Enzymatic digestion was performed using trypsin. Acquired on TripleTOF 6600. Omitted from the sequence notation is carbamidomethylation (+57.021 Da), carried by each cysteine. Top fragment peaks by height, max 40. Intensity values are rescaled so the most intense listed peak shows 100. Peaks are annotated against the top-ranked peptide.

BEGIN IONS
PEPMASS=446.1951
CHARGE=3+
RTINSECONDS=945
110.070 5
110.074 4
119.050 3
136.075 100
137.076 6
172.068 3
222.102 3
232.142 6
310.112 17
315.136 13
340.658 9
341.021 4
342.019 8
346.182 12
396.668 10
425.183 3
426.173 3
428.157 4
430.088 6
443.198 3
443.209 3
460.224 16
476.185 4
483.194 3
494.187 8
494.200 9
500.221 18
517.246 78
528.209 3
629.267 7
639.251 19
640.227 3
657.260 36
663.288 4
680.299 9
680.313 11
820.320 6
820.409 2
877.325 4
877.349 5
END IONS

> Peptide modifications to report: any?
No modification to report.

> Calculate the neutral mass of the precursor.
From (m/z − 1.00728) × 3 we get 1335.563 Da.

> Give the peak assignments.
136.075 immonium Y, 517.246 y5+, 657.260 b6+, 639.251 b6-H2O+, 500.221 y5-NH3+, 310.112 b3+, 460.224 y4+, 346.182 y3+, 680.313 y6+, 340.658 y6++, 494.200 b5+, 629.267 a6+, 820.320 b7+, 232.142 y2+, 137.076 immonium Y isotope, 110.070 immonium H, 877.349 b8+, 663.288 y6-NH3+, 476.185 b5-H2O+, 443.198 y4-NH3+, 172.068 int GN, 222.102 y4-NH3++

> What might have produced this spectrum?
{"DGHPSYYGNNGR": "99%"}

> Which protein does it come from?
Protein trichome birefringence-like 41 (TBL41_3, A0A438FHI4), residues 642 to 653 (not unique: other genes encoding it, 3).

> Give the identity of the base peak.
The signal at m/z 136.075 is annotated immonium Y: the immonium ion of tyrosine.

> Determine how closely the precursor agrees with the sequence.
The calculated value is m/z 446.1937, and the resulting error is +3.2 ppm.